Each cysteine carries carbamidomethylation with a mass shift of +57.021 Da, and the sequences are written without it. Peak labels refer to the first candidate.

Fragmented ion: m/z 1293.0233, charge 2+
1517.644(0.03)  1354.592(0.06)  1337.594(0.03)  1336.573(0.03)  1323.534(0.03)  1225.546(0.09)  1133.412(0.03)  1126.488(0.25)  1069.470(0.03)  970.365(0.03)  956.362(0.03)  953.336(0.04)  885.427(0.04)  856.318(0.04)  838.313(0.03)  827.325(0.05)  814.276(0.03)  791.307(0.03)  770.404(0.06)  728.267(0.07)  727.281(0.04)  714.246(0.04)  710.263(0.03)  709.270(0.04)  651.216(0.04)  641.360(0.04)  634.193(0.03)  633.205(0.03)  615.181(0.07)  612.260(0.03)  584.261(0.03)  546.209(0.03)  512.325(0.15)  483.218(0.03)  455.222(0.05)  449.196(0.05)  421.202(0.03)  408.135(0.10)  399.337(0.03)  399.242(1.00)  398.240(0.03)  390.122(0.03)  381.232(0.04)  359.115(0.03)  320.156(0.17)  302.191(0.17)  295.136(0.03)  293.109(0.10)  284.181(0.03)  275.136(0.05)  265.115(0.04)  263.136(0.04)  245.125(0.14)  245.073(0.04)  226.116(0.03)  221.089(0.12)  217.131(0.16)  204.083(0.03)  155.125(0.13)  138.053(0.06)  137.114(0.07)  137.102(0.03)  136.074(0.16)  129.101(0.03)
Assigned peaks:
| m/z | ion |
|---|---|
| 155.125 | y1 |
| 302.191 | y2 |
| 399.242 | y3 |
| 512.325 | y4 |
| 641.360 | y5 |
| 770.404 | y6 |
| 885.427 | y7 |
| 1323.534 | y11 |
| 221.089 | b2 |
| 320.156 | b3 |
| 483.218 | b4 |
| 612.260 | b5 |
| 727.281 | b6 |
| 856.318 | b7 |
| 970.365 | b8 |
| 1133.412 | b9 |
| 137.114 | y1-18 |
| 284.181 | y2-18 |
| 381.232 | y3-18 |
| 1069.470 | y9-98 |
| 1126.488 | y10-98 |
| 1225.546 | y11-98 |
| 1354.592 | y12-98 |
| 1517.644 | y13-98 |
| 709.270 | b6-18 |
| 838.313 | b7-18 |
| 953.336 | b8-17 |
| 455.222 | a4 |
| 584.261 | a5 |
| 217.131 | internal PF-28 |
| 245.073 | internal ED |
| 245.125 | internal PF |
| 263.136 | internal VY |
| 265.115 | internal YE-28 |
| 293.109 | internal YE |
| 359.115 | internal DEN |
| 390.122 | internal YED-18 |
| 408.135 | internal YED |
| 449.196 | internal GVYE |
| 136.074 | imm(Y) |
| 710.263 | b6-18 M+1 |
Matches:
  YGVYEDENYEVGS[+79.9663]DDEEIPFK[+8.0142]	almost certain
Chemical formula: C105[13C]6H154N21[15N]2O46P
Calculated mass: 2584.0298 Da
Share of listed intensity explained: 82%
Source protein: E3 ubiquitin-protein ligase RNF113A (RNF113A, O15541)
Protein positions: 241-261
Observed mass: 2584.032 Da

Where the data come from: The origin of the sample is Homo sapiens. Measurements were performed with Orbitrap Fusion as the instrument.